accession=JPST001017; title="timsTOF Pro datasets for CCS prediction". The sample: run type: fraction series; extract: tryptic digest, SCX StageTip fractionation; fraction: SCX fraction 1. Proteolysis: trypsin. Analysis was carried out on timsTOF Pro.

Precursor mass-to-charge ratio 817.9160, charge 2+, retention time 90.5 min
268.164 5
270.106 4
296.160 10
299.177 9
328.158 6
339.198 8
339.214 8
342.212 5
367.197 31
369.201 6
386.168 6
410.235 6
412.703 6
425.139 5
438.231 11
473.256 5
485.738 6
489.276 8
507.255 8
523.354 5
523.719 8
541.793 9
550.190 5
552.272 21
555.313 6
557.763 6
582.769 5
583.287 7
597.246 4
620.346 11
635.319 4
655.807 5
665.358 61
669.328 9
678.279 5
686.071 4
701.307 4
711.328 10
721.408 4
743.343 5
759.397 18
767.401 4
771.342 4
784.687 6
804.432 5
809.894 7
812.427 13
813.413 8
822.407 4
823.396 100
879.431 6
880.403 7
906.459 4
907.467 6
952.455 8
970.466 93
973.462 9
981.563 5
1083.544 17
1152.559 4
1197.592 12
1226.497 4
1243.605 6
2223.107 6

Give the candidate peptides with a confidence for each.
(pyro)-QLAAANIFPGDM(ox)LFK, confident

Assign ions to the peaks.
268.164 -> a3; 270.106 -> internal PGD; 296.160 -> b3; 328.158 -> internal AAAN; 367.197 -> b4; 410.235 -> a5; 438.231 -> b5; 485.738 -> y8++; 552.272 -> b6; 665.358 -> b7; 669.328 -> y5; 759.397 -> y7-CH4SO; 812.427 -> b8; 823.396 -> y7; 952.455 -> y8-H2O; 970.466 -> y8; 1083.544 -> y9; 1197.592 -> y10

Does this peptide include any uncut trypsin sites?
No missed cleavages.

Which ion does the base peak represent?
At m/z 823.396 the ion is y7, which denotes the last 7 residues (PGDMLFK), charge 1+.

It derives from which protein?
Isocitrate dehydrogenase kinase/phosphatase (aceK, Q8X607), residues 447 to 461.

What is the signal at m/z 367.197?
m/z 367.197 is labelled b4, which refers to the first 4 residues (QLAA), charge 1+.